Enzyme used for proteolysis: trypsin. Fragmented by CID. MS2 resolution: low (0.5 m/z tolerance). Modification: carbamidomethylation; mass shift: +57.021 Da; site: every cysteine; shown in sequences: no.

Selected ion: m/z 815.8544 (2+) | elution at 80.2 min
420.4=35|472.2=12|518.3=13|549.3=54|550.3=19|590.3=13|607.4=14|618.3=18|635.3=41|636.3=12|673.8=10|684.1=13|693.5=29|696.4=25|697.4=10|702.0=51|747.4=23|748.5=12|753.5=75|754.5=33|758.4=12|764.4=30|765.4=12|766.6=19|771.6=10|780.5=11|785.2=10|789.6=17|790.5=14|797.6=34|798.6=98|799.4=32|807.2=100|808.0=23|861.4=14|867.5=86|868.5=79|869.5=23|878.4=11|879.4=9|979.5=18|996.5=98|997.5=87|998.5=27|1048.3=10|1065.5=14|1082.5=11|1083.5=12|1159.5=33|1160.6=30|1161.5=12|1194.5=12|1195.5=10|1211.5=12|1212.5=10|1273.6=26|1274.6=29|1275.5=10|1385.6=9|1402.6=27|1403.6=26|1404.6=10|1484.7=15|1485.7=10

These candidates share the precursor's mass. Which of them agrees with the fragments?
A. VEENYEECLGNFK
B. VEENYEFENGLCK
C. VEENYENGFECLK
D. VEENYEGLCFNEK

The answer is C. Ion types: b and y; matched: 11 for A, 13 for B, 18 for C and 12 for D.

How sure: secure
Fragment assignments: prec-H2O^2+ at 807.2 | y8 at 996.5 | y7 at 867.5 | y6 at 753.5 | y4 at 549.3 | y11^2+ at 702.0 | b5 at 635.3 | y3 at 420.4 | y9 at 1159.5 | y6 isotope at 754.5 | b6 at 764.4 | y9 isotope at 1160.6 | y11 at 1402.6 | y10 at 1273.6 | y11 isotope at 1403.6 | y5 at 696.4 | b6-NH3 at 747.4 | y4 isotope at 550.3 | y12^2+ at 766.6 | b5-NH3 at 618.3 | y8-NH3 at 979.5 | b12 at 1484.7 | a5 at 607.4 | b9-NH3 at 1065.5 | b7-NH3 at 861.4 | b5 isotope at 636.3 | b4 at 472.2 | b6 isotope at 765.4 | b10 at 1211.5 | b6-NH3 isotope at 748.5 | b10-NH3 at 1194.5 | b9 at 1082.5 | b7 at 878.4 | b12 isotope at 1485.7 | y5 isotope at 697.4 | b10-NH3 isotope at 1195.5 | b10 isotope at 1212.5 | y11-NH3 at 1385.6